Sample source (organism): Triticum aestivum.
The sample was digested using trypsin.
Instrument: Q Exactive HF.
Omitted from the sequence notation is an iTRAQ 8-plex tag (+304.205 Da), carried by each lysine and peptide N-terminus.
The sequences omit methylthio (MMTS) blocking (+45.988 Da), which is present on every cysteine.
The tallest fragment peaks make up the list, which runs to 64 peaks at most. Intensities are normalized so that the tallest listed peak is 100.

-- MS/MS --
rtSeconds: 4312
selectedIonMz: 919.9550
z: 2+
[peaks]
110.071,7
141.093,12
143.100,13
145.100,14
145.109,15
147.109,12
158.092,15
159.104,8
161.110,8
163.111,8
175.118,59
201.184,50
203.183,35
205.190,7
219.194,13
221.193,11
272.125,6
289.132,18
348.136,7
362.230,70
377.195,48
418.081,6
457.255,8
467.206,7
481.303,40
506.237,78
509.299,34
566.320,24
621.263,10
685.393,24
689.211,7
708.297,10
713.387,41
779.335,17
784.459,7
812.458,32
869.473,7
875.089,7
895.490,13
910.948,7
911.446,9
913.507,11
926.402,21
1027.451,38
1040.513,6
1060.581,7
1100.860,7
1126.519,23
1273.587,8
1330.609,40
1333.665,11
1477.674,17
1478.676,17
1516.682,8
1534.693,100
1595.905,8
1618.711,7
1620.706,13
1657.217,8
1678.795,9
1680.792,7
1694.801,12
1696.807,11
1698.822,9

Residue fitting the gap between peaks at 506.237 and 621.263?
gap=115.026; residue=aspartate (D); residue mass=115.027

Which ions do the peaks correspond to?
{"175.118": "y1+ +R", "377.195": "y3+ +AM", "506.237": "y4+ +E", "621.263": "y5+ +D", "708.297": "y6+ +S", "779.335": "y7+ +A", "926.402": "y8+ +F", "1027.451": "y9+ +T", "1126.519": "y10+ +V", "1273.587": "y11+ +F", "1330.609": "y12+ +G", "1477.674": "y13+ +F", "362.230": "b1+ +G", "509.299": "b2+ +F", "566.320": "b3+ +G", "713.387": "b4+ +F", "812.458": "b5+ +V", "913.507": "b6+ +T", "1060.581": "b7+ +F", "1333.665": "b10+ +ASD", "158.092": "y1-NH3+", "289.132": "y2-NH3+", "895.490": "b6-H2O+", "481.303": "a2+", "685.393": "a4+", "784.459": "a5+", "910.948": "p-H2O++", "911.446": "p-NH3++", "1478.676": "y13+ isotope"}

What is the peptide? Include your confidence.
GFGFVTFASDEAMR
Conf.: 0.99

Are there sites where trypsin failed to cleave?
It has none.

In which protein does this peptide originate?
RRM domain-containing protein (LOC123095660, A0A3B6JDJ0), residues 48 to 61; the same sequence is also encoded elsewhere (other genes: 3).

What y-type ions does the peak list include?
y1, y3, y4, y5, y6, y7, y8, y9, y10, y11, y12 and y13.